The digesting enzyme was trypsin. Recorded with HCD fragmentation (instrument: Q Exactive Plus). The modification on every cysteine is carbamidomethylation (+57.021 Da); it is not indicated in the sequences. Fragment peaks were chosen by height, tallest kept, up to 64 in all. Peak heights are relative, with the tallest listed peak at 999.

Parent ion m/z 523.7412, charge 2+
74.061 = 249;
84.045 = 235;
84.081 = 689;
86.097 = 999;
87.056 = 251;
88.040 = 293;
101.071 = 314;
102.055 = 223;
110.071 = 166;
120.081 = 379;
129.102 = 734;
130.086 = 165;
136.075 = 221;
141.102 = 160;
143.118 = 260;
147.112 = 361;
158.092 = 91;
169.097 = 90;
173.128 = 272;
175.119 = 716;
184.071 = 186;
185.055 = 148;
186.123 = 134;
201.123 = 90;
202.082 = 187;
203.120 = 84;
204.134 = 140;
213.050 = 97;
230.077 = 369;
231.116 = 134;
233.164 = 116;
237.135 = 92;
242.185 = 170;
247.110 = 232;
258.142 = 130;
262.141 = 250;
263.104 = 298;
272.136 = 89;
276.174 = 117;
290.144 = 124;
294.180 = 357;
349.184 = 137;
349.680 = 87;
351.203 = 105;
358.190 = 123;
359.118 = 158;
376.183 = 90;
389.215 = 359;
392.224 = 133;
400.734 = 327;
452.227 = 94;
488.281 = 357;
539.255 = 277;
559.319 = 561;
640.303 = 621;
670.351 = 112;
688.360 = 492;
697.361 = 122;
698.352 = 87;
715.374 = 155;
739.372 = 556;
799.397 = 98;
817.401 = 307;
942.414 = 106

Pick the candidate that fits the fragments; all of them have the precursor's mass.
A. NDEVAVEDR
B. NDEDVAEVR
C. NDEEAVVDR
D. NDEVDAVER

Best fit: C
Matched b and y ion counts: 6 for A, 5 for B, 9 for C and 5 for D.

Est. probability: 0.99
Ion assignments:
84.045,immonium E-H2O
87.056,a(1)
88.040,immonium D
102.055,immonium E
158.092,y(1)-NH3
175.119,y(1)
202.082,a(2)
213.050,b(2)-NH3
230.077,b(2)
272.136,y(2)-H2O
290.144,y(2)
359.118,b(3)
389.215,y(3)
488.281,y(4)
559.319,y(5)
670.351,y(6)-H2O
688.360,y(6)
799.397,y(7)-H2O
817.401,y(7)